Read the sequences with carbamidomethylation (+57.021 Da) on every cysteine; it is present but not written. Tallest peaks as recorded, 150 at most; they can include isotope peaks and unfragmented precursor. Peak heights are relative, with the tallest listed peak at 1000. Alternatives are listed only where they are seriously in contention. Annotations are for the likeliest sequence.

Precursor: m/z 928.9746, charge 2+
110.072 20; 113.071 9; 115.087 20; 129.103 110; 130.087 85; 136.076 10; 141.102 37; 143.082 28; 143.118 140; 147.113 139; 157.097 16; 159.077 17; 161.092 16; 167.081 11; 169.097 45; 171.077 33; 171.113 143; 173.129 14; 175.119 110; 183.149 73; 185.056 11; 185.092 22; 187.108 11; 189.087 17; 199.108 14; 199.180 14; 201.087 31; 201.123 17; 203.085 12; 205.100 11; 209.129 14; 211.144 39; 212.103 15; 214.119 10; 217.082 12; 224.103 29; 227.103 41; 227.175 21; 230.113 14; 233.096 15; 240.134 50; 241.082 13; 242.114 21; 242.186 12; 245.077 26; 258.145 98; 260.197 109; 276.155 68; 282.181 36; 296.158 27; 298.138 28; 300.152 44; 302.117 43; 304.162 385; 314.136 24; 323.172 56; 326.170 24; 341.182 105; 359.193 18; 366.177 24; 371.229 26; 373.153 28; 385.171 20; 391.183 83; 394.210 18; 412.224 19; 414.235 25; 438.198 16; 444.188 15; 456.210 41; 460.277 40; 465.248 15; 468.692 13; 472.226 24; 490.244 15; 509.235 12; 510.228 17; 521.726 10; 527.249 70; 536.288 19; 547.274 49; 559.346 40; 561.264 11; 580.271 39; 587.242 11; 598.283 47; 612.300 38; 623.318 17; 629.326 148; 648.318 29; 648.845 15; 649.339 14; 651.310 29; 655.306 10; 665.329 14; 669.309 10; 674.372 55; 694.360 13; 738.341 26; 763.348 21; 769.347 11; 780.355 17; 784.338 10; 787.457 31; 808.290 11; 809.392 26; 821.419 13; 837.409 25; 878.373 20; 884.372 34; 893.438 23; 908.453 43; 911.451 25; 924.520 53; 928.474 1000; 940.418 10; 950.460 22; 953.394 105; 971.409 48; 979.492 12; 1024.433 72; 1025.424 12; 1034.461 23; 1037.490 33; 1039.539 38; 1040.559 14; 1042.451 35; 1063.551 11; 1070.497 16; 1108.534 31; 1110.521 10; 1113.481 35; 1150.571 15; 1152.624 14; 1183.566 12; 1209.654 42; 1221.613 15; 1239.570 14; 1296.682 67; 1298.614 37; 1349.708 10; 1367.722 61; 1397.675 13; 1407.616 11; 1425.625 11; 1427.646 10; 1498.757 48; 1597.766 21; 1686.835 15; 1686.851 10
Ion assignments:
| m/z | ion |
|---|---|
| 110.072 | Imm-H |
| 129.103 | y1-H2O |
| 130.087 | y1-NH3 |
| 143.118 | a2 |
| 147.113 | y1 |
| 171.113 | b2 |
| 240.134 | b3-H2O |
| 242.186 | y2-H2O |
| 258.145 | b3 |
| 260.197 | y2 |
| 341.182 | b4-H2O |
| 359.193 | b4 |
| 366.177 | internal-IDH |
| 371.229 | y3-H2O |
| 460.277 | y4 |
| 465.248 | internal-HIDV |
| 472.226 | b5-H2O |
| 559.346 | y5 |
| 648.845 | y12++ |
| 674.372 | y6 |
| 787.457 | y7 |
| 924.520 | y8 |
| 1039.539 | y9 |
| 1070.497 | b11 |
| 1152.624 | y10 |
| 1209.654 | y11 |
| 1296.682 | y12 |
| 1298.614 | b13 |
| 1349.708 | y13-H2O |
| 1367.722 | y13 |
| 1397.675 | b14 |
| 1498.757 | y14 |
| 1597.766 | b16 |
| 1686.835 | y16 |
Candidates, best first:
* AVSTMASGIDHIDVAEIK, 0.99
PTMs: none | Bonds covered: 15 of 17 | Neutral mass: 1855.935 Da | Order not shown by the fragments: A1-V2, A15-E16

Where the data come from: Species listed for the study: Spodoptera frugiperda and Trichoplusia ni. Sample details: strain: Sf21; material: cells; extract: tryptic peptides, high pH reversed-phase prefractionated; method: MaxQuant Andromeda peak list, HCD FTMS. The peptides result from digestion with trypsin. Charge deconvolution was applied to those fragments whose charge was readable.